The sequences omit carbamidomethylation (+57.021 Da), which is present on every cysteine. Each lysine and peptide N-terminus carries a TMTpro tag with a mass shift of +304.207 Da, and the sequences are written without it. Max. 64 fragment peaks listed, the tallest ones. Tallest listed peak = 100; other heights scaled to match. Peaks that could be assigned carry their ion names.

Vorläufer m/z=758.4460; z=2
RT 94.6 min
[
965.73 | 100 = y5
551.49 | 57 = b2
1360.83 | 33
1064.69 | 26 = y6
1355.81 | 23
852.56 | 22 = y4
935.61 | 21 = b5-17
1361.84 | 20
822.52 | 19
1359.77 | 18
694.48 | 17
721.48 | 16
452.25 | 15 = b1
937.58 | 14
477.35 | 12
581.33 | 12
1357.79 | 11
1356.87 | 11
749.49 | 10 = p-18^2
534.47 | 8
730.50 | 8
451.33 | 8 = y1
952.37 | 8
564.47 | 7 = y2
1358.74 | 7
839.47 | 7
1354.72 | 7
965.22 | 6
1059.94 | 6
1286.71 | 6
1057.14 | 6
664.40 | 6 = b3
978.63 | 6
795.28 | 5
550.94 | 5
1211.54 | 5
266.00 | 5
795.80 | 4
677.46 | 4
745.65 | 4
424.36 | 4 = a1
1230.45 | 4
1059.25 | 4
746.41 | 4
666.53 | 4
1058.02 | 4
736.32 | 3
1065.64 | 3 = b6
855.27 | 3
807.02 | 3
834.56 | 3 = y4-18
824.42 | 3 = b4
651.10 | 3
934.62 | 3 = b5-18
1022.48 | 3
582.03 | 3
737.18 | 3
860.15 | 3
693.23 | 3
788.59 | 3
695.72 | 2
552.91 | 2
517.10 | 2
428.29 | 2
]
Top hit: M[+15.9949]VICQLK (prob. 98%)
Modifications: oxidation on M1
Theoretical neutral mass: 1514.8810 Da
Precursor mass error: -2.3 ppm
Explained intensity: 44%
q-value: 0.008
Protein match: Tesmin (Tesmin, Q9WTJ6)
Measured neutral mass: 1514.877 Da

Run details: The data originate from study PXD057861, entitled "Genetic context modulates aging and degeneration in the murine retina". Organism(s): Mus musculus. Sample details: material: retina; mixed conditions: nine mouse strains at 4, 12 and 18 months, both sexes, plus pooled carrier channel. The protease here was trypsin. Spectra from Orbitrap Eclipse, fragmentation method CID. The fragment scans are low resolution (about ±0.5 m/z).